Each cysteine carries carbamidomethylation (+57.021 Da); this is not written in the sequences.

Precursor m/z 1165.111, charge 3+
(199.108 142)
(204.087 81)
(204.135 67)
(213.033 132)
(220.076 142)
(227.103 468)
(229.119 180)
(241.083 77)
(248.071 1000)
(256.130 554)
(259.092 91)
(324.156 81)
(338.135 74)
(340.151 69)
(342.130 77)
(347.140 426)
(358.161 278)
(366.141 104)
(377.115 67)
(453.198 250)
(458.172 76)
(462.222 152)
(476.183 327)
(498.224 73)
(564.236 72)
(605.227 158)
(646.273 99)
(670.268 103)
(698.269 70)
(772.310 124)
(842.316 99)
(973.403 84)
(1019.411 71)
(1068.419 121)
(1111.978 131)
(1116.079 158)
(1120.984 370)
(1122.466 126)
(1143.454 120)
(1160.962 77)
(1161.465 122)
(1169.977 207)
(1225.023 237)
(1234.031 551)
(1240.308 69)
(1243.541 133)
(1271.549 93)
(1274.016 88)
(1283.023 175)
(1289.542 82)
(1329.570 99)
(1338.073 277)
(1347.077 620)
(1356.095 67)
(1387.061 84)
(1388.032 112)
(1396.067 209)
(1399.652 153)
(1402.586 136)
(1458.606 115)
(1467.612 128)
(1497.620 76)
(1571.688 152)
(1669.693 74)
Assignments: -
Rank 1: no confident match

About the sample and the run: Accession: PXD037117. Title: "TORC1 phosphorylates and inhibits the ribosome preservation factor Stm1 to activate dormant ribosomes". Organisms in this study: Saccharomyces cerevisiae and Homo sapiens. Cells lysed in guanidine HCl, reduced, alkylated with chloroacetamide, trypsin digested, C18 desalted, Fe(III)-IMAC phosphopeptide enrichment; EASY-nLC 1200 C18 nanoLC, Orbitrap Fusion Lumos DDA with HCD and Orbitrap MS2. Experimental condition: extract: phosphopeptides (Fe(III)-IMAC enrichment). Instrument for these spectra: Orbitrap Fusion Lumos.